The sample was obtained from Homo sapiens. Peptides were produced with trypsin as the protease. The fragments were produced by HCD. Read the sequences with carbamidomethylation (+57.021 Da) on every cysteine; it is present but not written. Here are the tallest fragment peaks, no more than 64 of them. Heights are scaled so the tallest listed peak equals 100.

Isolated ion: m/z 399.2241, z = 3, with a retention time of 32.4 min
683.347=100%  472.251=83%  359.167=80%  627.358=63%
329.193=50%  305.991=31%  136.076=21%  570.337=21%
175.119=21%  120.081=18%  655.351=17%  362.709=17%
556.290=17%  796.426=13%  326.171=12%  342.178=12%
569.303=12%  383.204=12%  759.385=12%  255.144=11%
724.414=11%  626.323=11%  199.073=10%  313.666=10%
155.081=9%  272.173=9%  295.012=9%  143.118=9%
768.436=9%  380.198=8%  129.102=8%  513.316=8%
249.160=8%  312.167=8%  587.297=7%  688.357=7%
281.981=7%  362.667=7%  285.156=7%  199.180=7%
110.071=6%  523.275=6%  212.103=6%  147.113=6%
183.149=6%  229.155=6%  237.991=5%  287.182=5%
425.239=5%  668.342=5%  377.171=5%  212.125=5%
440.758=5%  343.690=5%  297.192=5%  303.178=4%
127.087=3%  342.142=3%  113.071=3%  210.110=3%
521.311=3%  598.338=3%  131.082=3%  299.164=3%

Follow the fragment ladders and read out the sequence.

The precursor has m/z 399.2241 and charge 3+, which gives a neutral mass of 1194.650 Da.

With water plus a proton (19.018) as the starting point, the y ladder from the C-terminus reads:
y1 175.119: +156.101 = R
y2 272.173: +97.054 = P
y3 329.193: +57.020 = G
y5 513.316: +184.123 = a gap consistent with A + L/I
y6 570.337: +57.021 = G
y7 627.358: +57.021 = G
y8 724.414: +97.056 = P
Last y ion to MH+: 471.24 = a gap that this step does not resolve

b ions in order from the N-terminus, measured from a proton (1.007):
b ion 359.167: +358.160 = a gap that this step does not resolve
b ion 472.251: +113.084 = L/I
b ion 569.303: +97.052 = P
b ion 626.323: +57.020 = G
b ion 683.347: +57.024 = G
b ion 796.426: +113.079 = L/I

The complement of y 329.193 lies 71.05 from b 796.426: A

These steps get as far as [358.160 Da]LPGGLAGPR, leaving the gaps open. L = Leu or Ile.

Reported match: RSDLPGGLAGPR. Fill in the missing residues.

358.160 Da is RSD, whose residues add up to 358.160.
Its calculated mass is 1194.647 Da, and the precursor gives 1194.650.

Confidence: confident, 99%
Ion assignments:
internal-PG-CO	127.087
internal-PG	155.081
y1	175.119
internal-PGG	212.103
y2-NH3	255.144
y2	272.173
b5²⁺	285.156
y3-NH3	312.167
b6²⁺	313.666
internal-DLP	326.171
y3	329.193
b3-NH3	342.142
b7²⁺	342.178
b3	359.167
y8²⁺	362.709
y4-NH3	383.204
b4	472.251
y5	513.316
b5	569.303
y6	570.337
b6	626.323
y7	627.358
a7	655.351
b7	683.347
y8	724.414
a8	768.436
b8	796.426